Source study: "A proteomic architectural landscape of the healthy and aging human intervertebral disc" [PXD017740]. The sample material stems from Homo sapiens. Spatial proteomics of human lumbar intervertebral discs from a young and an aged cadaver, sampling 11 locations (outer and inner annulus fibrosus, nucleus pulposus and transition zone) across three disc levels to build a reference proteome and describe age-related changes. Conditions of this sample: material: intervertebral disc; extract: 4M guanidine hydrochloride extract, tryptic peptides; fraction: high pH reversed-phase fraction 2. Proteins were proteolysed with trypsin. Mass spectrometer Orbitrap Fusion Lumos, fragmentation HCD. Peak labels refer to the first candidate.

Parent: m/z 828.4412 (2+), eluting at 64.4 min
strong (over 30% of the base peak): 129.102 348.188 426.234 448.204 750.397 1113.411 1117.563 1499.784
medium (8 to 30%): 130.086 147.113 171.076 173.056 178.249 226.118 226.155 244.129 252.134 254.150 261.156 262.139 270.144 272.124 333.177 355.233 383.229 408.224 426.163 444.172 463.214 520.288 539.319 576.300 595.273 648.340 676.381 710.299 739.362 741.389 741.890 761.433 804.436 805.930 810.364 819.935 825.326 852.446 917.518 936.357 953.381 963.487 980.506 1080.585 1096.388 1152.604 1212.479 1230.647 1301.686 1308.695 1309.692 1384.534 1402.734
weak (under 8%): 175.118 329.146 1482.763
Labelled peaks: 129.102 a1, 130.086 y1-NH3, 147.113 y1, 226.155 a2, 244.129 y2-NH3, 252.134 internal PTA-H2O, 254.150 b2, 261.156 y2, 270.144 internal PTA, 348.188 y3, 383.229 internal PTAI, 408.224 b4-H2O, 426.234 b4, 463.214 y4, 520.288 internal PTAIH, 539.319 b5, 576.300 y5, 676.381 b6, 739.362 y6, 741.389 y13-H2O(2+), 741.890 y13-NH3(2+), 750.397 y13(2+), 804.436 b7, 819.935 precursor-NH3(2+), 852.446 y7, 917.518 b8, 963.487 y8-NH3, 980.506 y8, 1080.585 b9, 1117.563 y9, 1230.647 y10, 1301.686 y11, 1308.695 b11, 1309.692 b11 M+1, 1402.734 y12, 1482.763 y13-NH3, 1499.784 y13
Matches:
  [+57.0215]-VPTAIHQLYLDSNK (fairly high, 85%)
  something unlisted (very low, 15%)
PTMs: carbamidomethylation on the N-terminus
Calculated mass: 1654.8679 Da
Precursor mass error: -0.0 ppm
Intensity explained: 65%
Cleavages seen: 13 of 13
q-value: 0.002
Species: Homo sapiens
Stretches of unproven order: none